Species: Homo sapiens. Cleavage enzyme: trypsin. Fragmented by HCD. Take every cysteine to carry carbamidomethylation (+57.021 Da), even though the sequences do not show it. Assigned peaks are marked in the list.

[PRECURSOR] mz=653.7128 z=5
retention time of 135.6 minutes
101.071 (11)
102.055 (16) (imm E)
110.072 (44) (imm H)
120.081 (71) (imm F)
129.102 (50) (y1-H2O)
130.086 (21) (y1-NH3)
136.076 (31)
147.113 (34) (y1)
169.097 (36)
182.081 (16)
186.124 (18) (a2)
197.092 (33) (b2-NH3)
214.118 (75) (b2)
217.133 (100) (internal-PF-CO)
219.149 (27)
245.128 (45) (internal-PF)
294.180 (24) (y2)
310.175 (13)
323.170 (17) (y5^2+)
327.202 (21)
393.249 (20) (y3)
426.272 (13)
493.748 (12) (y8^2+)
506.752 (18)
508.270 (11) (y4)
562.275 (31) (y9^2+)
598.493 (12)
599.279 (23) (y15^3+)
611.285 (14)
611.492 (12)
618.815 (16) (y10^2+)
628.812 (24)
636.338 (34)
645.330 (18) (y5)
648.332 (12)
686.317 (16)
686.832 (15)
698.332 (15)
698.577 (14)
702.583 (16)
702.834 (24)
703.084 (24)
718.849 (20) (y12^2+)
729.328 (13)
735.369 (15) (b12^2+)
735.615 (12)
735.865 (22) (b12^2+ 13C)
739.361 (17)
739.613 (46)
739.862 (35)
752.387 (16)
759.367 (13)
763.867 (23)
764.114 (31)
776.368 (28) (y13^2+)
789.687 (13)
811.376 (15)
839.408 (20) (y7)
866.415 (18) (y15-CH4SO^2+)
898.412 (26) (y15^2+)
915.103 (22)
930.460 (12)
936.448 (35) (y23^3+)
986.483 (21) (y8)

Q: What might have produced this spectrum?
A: VNPFPKDRWNNTPM(ox)DEALHFGHHDVFK (99%)